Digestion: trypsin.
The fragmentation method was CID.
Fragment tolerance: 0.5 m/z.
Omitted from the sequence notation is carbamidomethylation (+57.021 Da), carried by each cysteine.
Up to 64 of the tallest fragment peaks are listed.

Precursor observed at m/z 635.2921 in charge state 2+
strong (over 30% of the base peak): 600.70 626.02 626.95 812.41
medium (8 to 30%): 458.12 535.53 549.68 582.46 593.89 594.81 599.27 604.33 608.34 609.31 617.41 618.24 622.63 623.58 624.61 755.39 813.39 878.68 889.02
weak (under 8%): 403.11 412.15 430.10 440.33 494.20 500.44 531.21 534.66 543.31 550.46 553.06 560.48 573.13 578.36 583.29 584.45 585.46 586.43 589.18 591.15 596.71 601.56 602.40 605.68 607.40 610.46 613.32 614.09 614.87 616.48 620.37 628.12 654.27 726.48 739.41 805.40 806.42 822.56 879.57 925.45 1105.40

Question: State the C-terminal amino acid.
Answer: Lysine (K)

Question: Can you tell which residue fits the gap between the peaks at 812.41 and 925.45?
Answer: For a gap of 113.04, the match is leucine or isoleucine (L/I), with residue mass 113.08.

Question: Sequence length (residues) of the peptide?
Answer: A total of 12 residues.

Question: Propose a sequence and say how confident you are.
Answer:
  GGDDLGTCTFVK [99%]

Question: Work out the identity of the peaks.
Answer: a5 at 430.10, b5 at 458.12, y4 at 494.20, parent-H2O^2 at 626.02, y5 at 654.27, y6 at 755.39, y7 at 812.41, y7 M+1 at 813.39, y8 at 925.45, b11-H2O at 1105.40

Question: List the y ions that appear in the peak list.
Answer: y4, y5, y6, y7 and y8.

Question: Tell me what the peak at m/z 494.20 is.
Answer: The m/z 494.20 peak is y4, meaning the last 4 residues (TFVK), charge 1+.